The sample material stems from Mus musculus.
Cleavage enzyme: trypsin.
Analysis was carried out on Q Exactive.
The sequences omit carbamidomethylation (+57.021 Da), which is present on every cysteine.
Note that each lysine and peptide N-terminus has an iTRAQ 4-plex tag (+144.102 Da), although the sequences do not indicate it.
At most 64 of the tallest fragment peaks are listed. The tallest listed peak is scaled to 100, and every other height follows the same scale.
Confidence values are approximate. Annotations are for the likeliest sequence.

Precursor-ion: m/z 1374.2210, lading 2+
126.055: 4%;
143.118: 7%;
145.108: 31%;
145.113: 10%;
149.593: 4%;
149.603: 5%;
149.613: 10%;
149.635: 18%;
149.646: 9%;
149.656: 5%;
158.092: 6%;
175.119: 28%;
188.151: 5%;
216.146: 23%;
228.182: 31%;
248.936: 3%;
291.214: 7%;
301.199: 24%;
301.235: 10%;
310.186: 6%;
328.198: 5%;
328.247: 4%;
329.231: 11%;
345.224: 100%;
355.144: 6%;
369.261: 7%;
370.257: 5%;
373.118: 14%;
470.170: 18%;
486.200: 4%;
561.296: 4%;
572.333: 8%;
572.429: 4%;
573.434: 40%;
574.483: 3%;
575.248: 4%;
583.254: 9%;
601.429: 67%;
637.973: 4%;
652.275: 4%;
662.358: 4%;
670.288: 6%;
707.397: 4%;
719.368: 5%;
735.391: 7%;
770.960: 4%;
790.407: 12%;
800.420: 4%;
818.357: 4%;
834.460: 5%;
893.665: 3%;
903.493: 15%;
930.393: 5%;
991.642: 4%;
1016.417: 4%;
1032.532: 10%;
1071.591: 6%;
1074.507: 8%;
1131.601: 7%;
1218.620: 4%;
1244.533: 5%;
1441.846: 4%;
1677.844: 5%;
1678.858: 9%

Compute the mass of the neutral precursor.
With 1.00728 as the proton mass, (m/z − 1.00728) × 2 = 2746.427 Da.

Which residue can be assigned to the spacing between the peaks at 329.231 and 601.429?
Peak-to-peak difference 272.198; matches lysine (K) with an iTRAQ 4-plex tag, residue mass 272.197.

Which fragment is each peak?
175.119 y1 +R, 345.224 y3 +GI, 561.296 y5 +TD, 719.368 y7 +GT, 790.407 y8 +A, 903.493 y9 +I, 1032.532 y10 +E, 1131.601 y11 +V, 1218.620 y12 +S, 1677.844 y16, 216.146 b1 +A, 329.231 b2 +L, 601.429 b3 +K, 158.092 y1-17, 328.198 y3-17, 800.420 b12-17^2, 188.151 a1, 301.235 a2, 573.434 a3, 355.144 internal-PPC, 370.257 internal-KP, 373.118 internal-PCD, 470.170 internal-PPCD, 486.200 internal-PCDL, 583.254 internal-PPCDL, 670.288 internal-PPCDLS, 145.108 intact tag, 1678.858 y16 iso1

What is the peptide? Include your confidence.
ALKPPCDLSMQSVEIAGTTDGIR - high

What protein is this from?
Long-chain-fatty-acid--CoA ligase 1 (Acsl1, P41216), residues 50 to 72.

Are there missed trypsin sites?
The peptide contains none.

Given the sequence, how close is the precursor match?
The m/z should be 1374.2191 in theory, so the error is +1.4 ppm.